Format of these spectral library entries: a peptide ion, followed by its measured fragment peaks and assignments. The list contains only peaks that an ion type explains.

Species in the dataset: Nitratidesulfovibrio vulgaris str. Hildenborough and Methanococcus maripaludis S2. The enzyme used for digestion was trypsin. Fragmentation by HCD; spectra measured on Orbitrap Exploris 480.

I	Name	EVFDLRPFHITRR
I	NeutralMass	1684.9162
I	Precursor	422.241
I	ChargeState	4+
mass/charge  RelativeIntensity  Annotation
102.0556  35  a1
110.0717  182  immonium H
120.0812  491  immonium F
175.1202  105  y1
201.1240  135  a2
211.1095  42  b2-H2O
263.1038  33  int FD
361.5517  35  y8 3+
399.2455  999  y9 3+
415.2446  38  y6 2+
432.2670  79  y3
437.5881  592  y10 3+
463.7710  161  y7 2+
486.6109  877  y11 3+
519.6347  69  y12 3+
545.3572  47  y4
589.8480  43  y9-NH3 2+
ID confidence: confident

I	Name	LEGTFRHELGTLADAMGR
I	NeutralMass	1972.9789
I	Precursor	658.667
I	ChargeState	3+
mass/charge  RelativeIntensity  Annotation
102.0554  73  immonium E
104.0534  40  immonium M
110.0718  44  immonium H
120.0811  62  immonium F
175.1196  76  y1
215.1397  401  a2
243.1349  218  b2
300.1570  39  b3
363.1827  41  y3
421.2206  75  b7 2+
434.2198  322  y4
485.7428  283  b8 2+
542.2847  158  b9 2+
549.2472  280  y5
570.7961  167  b10 2+
612.3146  234  b11-H2O 2+
620.2844  529  y6
620.9762  38  y17 3+
652.6669  105  prec-H2O 3+
668.8583  50  b12-H2O 2+
677.8633  61  b12 2+
704.3771  53  b6
713.3841  41  b13 2+
713.8717  59  y13 2+
733.3693  218  y7
770.8957  61  b14 2+
787.4023  110  y14 2+
834.4171  104  y8
837.9244  72  y15 2+
841.4360  102  b7
857.4291  169  y16-H2O 2+
866.4382  999  y16 2+
891.4404  355  y9
921.9548  115  y17-H2O 2+
930.9597  485  y17 2+
970.4790  89  b8
1004.5241  141  y10
1140.5918  36  b10
ID confidence: fairly confident

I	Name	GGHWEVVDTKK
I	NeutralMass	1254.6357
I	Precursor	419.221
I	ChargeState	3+
mass/charge  RelativeIntensity  Annotation
110.0716  132  immonium H
129.1025  967  y1-H2O
130.0865  115  y1-NH3
147.1134  272  y1
159.0923  77  immonium W
188.6323  106  y3 2+
252.1093  212  b3
257.1983  88  y2-H2O
275.2080  517  y2
284.1210  63  b5 2+
295.6807  129  y5 2+
376.2564  374  y3
401.2244  224  y7-NH3 2+
473.2749  149  y4-H2O
491.2836  999  y4
567.2328  873  b5
590.3525  491  y5
638.3109  130  a6
648.2933  119  b6-H2O
666.2995  658  b6
ID confidence: confident

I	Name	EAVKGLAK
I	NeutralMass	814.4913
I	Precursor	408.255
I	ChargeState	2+
mass/charge  RelativeIntensity  Annotation
101.1075  49  immonium K
102.0551  122  a1
129.1027  999  y1-H2O
130.0869  352  y1-NH3
147.1134  614  y1
173.0929  178  a2
183.0770  75  b2-H2O
200.1400  160  y2-H2O
201.0880  157  b2
218.1510  144  y2
308.2122  55  y6 2+
343.7331  96  y7 2+
370.2464  133  y4-H2O
388.2573  316  y4
399.2508  852  prec-H2O 2+
467.2642  72  b5-H2O
516.3533  337  y5
580.3454  106  b6-H2O
615.4226  222  y6
651.3865  73  b7-H2O
669.3961  64  b7
ID confidence: confident